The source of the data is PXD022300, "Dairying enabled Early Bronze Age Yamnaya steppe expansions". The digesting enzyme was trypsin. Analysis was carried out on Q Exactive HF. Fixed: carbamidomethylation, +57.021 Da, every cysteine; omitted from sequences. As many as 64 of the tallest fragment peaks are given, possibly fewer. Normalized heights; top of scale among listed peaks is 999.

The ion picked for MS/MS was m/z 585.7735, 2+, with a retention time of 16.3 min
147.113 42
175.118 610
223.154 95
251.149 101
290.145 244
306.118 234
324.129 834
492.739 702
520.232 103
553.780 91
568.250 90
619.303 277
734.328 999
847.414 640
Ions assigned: 175.118 y1, 223.154 int HI-CO, 251.149 int HI, 290.145 y2, 306.118 b3-H2O, 324.129 b3, 492.739 y8^2, 520.232 y4, 619.303 y5, 734.328 y6, 847.414 y7
Sequences that fit:
1. GEHIN[Deamidated]VTEDR [99%]
Mods: deamidation on N5 | Calculated mass: 1169.5313 Da | Precursor mass error: +1.0 ppm | Backbone bonds with an ion: 7 of 9 | Precursor neutral mass: 1169.532 Da